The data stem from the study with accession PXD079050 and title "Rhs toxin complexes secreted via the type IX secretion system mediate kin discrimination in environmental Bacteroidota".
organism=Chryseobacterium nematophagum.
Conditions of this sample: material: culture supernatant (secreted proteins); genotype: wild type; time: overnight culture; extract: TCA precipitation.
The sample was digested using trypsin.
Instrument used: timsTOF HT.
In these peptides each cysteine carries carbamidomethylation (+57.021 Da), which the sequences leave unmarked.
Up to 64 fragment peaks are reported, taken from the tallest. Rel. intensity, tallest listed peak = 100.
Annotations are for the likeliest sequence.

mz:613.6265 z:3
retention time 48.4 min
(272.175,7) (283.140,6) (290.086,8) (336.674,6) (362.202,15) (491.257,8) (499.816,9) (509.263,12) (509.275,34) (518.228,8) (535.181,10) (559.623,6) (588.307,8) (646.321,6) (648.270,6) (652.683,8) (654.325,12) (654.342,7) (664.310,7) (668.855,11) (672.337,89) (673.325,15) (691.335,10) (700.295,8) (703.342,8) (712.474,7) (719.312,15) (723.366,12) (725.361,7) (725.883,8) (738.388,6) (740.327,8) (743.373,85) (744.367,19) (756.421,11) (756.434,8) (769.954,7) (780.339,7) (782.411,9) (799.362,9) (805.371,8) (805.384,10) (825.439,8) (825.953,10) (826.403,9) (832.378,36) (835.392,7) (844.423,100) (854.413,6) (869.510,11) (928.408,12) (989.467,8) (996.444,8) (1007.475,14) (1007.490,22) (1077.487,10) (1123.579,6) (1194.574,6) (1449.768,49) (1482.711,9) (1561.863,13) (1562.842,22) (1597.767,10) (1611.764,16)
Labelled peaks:
* 362.202 = y4
* 509.275 = y5
* 672.337 = y6
* 336.674 = y6^2
* 743.373 = y7
* 844.423 = y8
* 1007.490 = y9
* 646.321 = b6
* 703.342 = b7
* 832.378 = b8
* 491.257 = y5-H2O
* 654.325 = y6-H2O
* 725.361 = y7-H2O
* 826.403 = y8-H2O
* 989.467 = y9-H2O
* 719.312 = y13-NH3^2
Proposed sequence: LALSCTGEYTAYFGGTK [0.99]
Formula: C82H123N19O27S
Calculated monoisotopic mass: 1837.8557 Da
Precursor error: +1.1 ppm
Explained intensity: 48%
Cleavages seen: 8 of 16
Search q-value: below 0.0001
Precursor neutral mass: 1837.858 Da
Residues whose order the peaks leave open: L1-T6, G14-K17